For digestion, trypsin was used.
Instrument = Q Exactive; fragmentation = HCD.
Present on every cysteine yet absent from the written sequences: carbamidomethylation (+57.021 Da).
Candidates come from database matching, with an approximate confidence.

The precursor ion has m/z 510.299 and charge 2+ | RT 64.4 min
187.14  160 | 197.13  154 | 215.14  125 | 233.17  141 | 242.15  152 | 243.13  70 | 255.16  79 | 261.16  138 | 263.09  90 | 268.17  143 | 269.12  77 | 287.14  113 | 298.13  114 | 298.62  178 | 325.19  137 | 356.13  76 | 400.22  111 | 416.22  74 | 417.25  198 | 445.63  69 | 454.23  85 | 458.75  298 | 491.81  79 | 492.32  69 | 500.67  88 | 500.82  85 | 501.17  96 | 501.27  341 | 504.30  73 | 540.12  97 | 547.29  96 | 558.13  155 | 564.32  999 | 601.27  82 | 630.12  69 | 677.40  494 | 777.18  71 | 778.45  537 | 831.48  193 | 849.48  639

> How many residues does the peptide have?
9 residues long.

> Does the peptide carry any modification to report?
No, nothing to report.

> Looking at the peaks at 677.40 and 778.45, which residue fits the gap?
gap=101.05; residue=threonine (T); residue mass=101.05

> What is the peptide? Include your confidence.
GLATIFLER
Confidence in the match: 0.99
Not ruled out: none found

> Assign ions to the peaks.
internal-TI-CO	187.14
internal-TI-H2O	197.13
internal-TI	215.14
internal-IF-CO	233.17
b3+	242.15
internal-LE	243.13
internal-IF	261.16
y2-NH3+	287.14
b4-H2O+	325.19
y3-NH3+	400.22
y3+	417.25
y4-NH3+	547.29
y4+	564.32
y5+	677.40
y6+	778.45
y7-H2O+	831.48
y7+	849.48